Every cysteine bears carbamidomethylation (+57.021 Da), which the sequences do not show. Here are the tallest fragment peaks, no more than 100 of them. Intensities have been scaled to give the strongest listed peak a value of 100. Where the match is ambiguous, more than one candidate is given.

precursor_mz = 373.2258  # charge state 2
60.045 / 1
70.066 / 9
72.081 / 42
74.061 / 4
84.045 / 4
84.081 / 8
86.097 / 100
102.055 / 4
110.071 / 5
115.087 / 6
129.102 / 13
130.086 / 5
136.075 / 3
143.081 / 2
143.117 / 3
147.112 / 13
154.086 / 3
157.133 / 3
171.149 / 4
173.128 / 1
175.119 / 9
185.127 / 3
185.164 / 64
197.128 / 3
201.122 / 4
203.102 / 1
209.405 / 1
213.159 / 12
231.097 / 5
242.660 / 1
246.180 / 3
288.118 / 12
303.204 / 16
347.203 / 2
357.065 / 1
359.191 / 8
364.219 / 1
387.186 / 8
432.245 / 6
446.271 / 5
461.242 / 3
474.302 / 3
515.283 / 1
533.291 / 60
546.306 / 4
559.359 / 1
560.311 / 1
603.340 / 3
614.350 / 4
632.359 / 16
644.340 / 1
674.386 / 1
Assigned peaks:
mz,ion
147.112,y1
246.180,y2
303.204,y3
432.245,y4
533.291,y5
632.359,y6
213.159,b2
129.102,y1-H2O
130.086,y1-NH3
515.283,y5-H2O
614.350,y6-H2O
185.164,a2
364.219,precursor-H2O++
173.128,internal VT-CO
201.122,internal VT
203.102,internal TE-CO
231.097,internal TE
288.118,internal TEG
387.186,internal VTEG
72.081,immonium V
74.061,immonium T
84.045,immonium E-H2O
84.081,immonium K-NH3
86.097,immonium L/I
102.055,immonium E
Potential peptides:
  LVTEGVK | 0.99
Formula: C33H60N8O11 | Monoisotopic mass: 744.4382 Da | Error: -1.5 ppm | Bonds covered: 6 of 6 | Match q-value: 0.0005 | Protein match: Uncharacterized protein (RAM_00170, A0A9R0U4E8) | Observed mass: 744.437 Da | Residues the ladder does not order: none

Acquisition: Organism(s): Amycolatopsis mediterranei S699. Recorded for this sample: material: cells. The digestion used trypsin. Instrument of acquisition: Q Exactive.